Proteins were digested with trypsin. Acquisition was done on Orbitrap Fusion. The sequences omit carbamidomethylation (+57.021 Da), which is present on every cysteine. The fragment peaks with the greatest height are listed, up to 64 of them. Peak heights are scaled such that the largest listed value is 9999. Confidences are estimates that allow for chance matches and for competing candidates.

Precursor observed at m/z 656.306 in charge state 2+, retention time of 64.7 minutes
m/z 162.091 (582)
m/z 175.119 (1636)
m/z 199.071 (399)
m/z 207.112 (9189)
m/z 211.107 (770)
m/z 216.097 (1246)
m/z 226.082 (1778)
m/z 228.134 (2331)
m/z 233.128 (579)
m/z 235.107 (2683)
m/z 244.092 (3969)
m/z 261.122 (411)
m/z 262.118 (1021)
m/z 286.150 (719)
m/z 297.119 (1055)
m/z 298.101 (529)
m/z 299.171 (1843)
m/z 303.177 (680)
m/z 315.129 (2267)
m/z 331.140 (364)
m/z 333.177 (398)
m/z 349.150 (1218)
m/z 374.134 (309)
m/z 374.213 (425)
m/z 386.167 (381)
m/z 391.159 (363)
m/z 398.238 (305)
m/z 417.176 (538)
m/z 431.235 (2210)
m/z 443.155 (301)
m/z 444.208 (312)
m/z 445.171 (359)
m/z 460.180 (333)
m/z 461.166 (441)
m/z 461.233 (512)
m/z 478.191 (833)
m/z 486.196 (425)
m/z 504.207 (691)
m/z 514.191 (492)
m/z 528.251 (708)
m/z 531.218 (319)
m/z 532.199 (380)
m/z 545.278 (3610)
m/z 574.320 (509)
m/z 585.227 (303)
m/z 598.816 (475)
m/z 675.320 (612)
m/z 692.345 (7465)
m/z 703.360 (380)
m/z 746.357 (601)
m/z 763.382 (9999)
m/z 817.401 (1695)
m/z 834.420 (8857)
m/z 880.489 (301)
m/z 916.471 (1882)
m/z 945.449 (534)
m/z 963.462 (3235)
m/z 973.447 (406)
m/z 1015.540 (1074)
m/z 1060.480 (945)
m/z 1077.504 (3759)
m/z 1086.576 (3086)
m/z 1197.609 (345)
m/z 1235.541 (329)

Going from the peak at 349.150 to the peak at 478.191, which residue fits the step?
The match is glutamate (E): gap 129.041, residue mass 129.043.

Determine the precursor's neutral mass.
Mass (neutral) 1310.597 Da, computed as (m/z − 1.00728) × 2.

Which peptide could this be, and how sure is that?
* SFNEAAFNGAQR, 0.99

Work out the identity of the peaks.
175.119 y1
303.177 y2
374.213 y3
431.235 y4
545.278 y5
692.345 y6
763.382 y7
834.420 y8
963.462 y9
1077.504 y10
235.107 b2
349.150 b3
478.191 b4
286.150 y2-NH3
528.251 y5-NH3
675.320 y6-NH3
746.357 y7-NH3
945.449 y9-H2O
1060.480 y10-NH3
331.140 b3-H2O
460.180 b4-H2O
461.166 b4-NH3
531.218 b5-H2O
532.199 b5-NH3
207.112 a2
216.097 NE-CO internal
226.082 NE-H2O internal
244.092 NE internal
262.118 FN internal
297.119 NEA-H2O internal
315.129 NEA internal
386.167 NEAA internal
391.159 FNE internal

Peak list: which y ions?
y1, y2, y3, y4, y5, y6, y7, y8, y9 and y10.

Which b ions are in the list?
b2, b3 and b4.

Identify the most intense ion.
m/z 763.382 is due to y7, that is, the last 7 residues (AFNGAQR), charge 1+.